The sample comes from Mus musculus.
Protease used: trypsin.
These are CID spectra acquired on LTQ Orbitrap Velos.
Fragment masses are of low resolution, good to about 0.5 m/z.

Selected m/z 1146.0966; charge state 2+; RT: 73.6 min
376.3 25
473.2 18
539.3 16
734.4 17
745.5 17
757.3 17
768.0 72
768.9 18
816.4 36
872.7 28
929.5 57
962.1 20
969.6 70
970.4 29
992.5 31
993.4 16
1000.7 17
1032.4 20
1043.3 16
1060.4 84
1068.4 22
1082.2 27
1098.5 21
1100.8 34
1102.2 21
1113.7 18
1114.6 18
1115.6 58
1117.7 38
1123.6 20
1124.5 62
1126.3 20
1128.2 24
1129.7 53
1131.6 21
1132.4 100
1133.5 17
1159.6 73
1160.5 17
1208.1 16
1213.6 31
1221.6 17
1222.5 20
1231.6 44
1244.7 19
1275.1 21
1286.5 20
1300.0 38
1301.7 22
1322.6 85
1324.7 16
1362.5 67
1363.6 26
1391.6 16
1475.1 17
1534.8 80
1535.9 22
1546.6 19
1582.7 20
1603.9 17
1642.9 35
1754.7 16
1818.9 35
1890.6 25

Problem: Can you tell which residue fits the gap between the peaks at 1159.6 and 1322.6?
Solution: Gap 163.0: tyrosine (Y), residue mass 163.1.

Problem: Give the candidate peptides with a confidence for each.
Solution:
#1 (+229.16)-QDSQGALMVYPYFGEK(+229.16) 99%

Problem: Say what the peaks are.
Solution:
y1 376.3
b2 473.2
b5 745.5
b6 816.4
b7 929.5
y6 969.6
y6 13C 970.4
b8-NH3 1043.3
b8 1060.4
y7-H2O 1114.6
a9 1131.6
y7 1132.4
y7 13C 1133.5
b9 1159.6
b9 13C 1160.5
y8 1231.6
b10 1322.6
y9 1362.5
y9 13C 1363.6
y11 1546.6
b12 1582.7
y12 1603.9
y14 1818.9